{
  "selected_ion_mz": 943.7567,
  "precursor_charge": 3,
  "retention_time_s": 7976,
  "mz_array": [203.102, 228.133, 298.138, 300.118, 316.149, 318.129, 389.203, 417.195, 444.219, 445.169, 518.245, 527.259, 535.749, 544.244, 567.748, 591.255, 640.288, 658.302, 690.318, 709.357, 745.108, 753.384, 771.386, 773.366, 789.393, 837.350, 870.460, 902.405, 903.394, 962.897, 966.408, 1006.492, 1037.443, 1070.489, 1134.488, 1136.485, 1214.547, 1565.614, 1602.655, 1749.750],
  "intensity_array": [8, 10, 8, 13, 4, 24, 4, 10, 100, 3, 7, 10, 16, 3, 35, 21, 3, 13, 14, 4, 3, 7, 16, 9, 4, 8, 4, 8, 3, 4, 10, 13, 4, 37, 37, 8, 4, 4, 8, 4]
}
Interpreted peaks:
- 444.22: y4
- 591.26: y5 +M[Oxidation]
- 690.32: y6 +V
- 837.35: y7 +M[Oxidation]
- 966.41: y8 +E
- 1037.44: y9 +A
- 1134.49: y10 +P
- 567.75: y10++
- 1565.61: y15
- 203.10: b2 +TT
- 318.13: b3 +D
- 417.20: b4 +V
- 518.25: b5 +T
- 789.39: b8 +GTI
- 527.26: y5-CH4SO
- 902.41: y8-CH4SO
- 1070.49: y10-CH4SO
- 535.75: y10-CH4SO++
- 1214.55: y12-CH4SO
- 1602.66: y16-CH4SO
- 962.90: y18-NH3++
- 300.12: b3-H2O
- 658.30: b7-H2O
- 771.39: b8-H2O
- 870.46: b9-H2O
- 389.20: a4
- 228.13: internal VQ
- 298.14: internal PAE
- 316.15: internal TDV
- 544.24: internal PAEM[Oxidation]V
Sequence: TTDVTGTIVQFTGDDGSPAEM[Oxidation]VM[Oxidation]PGDR (99%)
Modified residues: oxidation on M21 and oxidation on M23
Formula: C116H185N31O47S2
Mass error: +0.1 ppm
Explained intensity: 88%
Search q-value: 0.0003
Order taken from the database: G6-I8, V9-T12, G13-S17, P24-R27

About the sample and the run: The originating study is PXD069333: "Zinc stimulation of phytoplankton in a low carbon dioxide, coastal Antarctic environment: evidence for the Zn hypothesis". Shipboard incubation experiments with natural coastal Antarctic phytoplankton communities tested whether zinc, iron and vitamin B12 limit growth. Seawater was amended with iron, zinc, B12, combinations, or the iron chelator desferrioxamine B, and the biomass was analysed by metaproteomics to detect zinc and iron stress proteins. The sample: organism: marine phytoplankton community (marine metagenome); material: seawater particulate biomass on GFF filter; setting: coastal Antarctic surface ocean, shipboard incubation; treatment: iron + zinc. The protease here was trypsin. The experiment used Orbitrap Fusion as its mass spectrometer.